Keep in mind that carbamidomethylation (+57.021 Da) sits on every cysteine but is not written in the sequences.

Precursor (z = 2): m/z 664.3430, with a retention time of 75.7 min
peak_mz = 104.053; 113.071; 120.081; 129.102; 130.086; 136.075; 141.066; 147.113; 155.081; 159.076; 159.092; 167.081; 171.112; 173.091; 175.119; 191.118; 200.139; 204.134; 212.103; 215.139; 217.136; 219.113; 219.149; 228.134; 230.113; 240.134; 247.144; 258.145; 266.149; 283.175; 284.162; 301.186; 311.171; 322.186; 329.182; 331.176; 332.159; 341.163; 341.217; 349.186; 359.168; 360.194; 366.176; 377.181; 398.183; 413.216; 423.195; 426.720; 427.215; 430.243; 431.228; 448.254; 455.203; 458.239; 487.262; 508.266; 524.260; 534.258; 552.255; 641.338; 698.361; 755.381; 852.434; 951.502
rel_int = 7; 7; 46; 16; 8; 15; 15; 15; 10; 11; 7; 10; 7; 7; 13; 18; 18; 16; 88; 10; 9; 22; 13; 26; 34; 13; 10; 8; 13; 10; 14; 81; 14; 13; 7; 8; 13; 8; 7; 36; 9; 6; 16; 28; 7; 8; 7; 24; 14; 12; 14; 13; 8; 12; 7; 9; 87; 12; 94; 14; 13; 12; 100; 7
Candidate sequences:
#1 GTAFVPGGPGWPGK | 99%
Elemental formula: C63H90N16O16 | Calculated mass: 1326.6721 Da | Precursor error: -0.5 ppm | Explained intensity: 68% | Bond coverage: 11 of 13 | Observed mass: 1326.671 Da | Order taken from the database: G1-T2, P9-G10
Peak assignments:
  120.081 Imm-F
  129.102 y1-H2O
  130.086 y1-NH3
  141.066 b2-H2O
  147.113 y1
  155.081 internal PG
  159.076 b2
  159.092 Imm-W
  173.091 internal TA
  191.118 internal AF-CO
  204.134 y2
  212.103 b3-H2O
  219.113 internal AF
  219.149 internal FV-CO
  230.113 b3
  247.144 internal FV
  283.175 y3-H2O
  284.162 y3-NH3
  301.186 y3
  311.171 internal VPGG
  341.163 internal PGW
  349.186 a4
  359.168 b4-H2O
  366.176 internal PGGPG
  377.181 b4
  398.183 internal GPGW
  426.720 y9(2+)
  458.239 b5-H2O
  487.262 y4
  552.255 internal PGGPGW
  641.338 y6
  698.361 y7
  755.381 y8
  852.434 y9
  951.502 y10

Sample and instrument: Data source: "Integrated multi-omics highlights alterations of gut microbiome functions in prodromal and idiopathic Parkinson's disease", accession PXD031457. The sample: organism: human gut metagenome; material: feces. The protease here was trypsin. Instrument: Q Exactive HF.